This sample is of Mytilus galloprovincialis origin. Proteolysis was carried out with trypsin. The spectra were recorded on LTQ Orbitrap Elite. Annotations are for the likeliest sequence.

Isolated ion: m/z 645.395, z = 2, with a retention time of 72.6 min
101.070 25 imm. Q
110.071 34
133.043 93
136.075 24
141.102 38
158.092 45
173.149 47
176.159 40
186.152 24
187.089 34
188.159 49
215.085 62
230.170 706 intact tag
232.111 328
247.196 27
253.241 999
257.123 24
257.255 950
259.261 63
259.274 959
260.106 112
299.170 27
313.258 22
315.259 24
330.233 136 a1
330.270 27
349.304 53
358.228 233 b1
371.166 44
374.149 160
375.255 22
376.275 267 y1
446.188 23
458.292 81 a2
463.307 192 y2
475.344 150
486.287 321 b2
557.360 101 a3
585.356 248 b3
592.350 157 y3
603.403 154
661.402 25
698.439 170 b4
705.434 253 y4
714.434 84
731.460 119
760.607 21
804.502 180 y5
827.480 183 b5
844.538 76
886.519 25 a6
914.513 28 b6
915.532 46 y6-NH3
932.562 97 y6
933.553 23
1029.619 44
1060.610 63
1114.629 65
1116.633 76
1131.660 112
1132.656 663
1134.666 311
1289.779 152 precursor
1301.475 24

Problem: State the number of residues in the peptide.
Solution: Length: 7 residues.

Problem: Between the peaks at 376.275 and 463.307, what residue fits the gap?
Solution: Spacing 87.032 -> serine (S), residue mass 87.032.

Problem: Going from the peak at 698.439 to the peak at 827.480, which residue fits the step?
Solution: Peak-to-peak difference 129.041; matches glutamate (E), residue mass 129.043.

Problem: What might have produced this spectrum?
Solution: [TMT6plex]-QQVLESK[TMT6plex] 99%

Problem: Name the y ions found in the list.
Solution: y1, y2, y3, y4, y5 and y6.